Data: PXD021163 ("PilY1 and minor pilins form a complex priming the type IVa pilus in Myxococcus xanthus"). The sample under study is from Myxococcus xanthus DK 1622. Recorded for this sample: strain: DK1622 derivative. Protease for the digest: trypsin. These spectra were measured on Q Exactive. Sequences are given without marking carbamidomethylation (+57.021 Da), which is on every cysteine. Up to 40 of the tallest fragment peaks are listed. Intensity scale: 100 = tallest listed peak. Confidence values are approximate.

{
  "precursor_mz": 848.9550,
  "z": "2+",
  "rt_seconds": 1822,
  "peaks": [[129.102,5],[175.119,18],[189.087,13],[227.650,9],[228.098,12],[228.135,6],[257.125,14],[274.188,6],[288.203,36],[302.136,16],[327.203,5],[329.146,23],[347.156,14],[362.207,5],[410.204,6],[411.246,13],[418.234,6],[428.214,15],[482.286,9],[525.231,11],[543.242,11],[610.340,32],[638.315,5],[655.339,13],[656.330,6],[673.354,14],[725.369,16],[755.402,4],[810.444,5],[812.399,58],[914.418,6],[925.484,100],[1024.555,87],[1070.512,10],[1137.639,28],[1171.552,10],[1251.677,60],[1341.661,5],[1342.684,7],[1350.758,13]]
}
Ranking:
* TSGTVNLVLSDQAHVR - 99%
PTMs: none | Chemical formula: C71H121N23O25 | Calculated mass: 1695.8904 Da | Precursor error: +3.0 ppm | Source protein: Lipoprotein (MXAN_5331, Q1D1J2) | Organism: Myxococcus xanthus | Precursor neutral mass: 1695.895 Da | Residues whose order the peaks leave open: T1-S2, G3-T4
Interpreted peaks:
175.119	y1 +R
274.188	y2 +V
411.246	y3 +H
482.286	y4 +A
610.340	y5 +Q
725.369	y6 +D
812.399	y7 +S
925.484	y8 +L
1024.555	y9 +V
1137.639	y10 +L
1251.677	y11 +N
1350.758	y12 +V
189.087	b2 +TS
347.156	b4 +GT
673.354	b7 +VNL
228.098	b3-18
329.146	b4-18
428.214	b5-18
543.242	b6-17
655.339	b7-18
656.330	b7-17
228.135	int(NL)
327.203	int(VNL)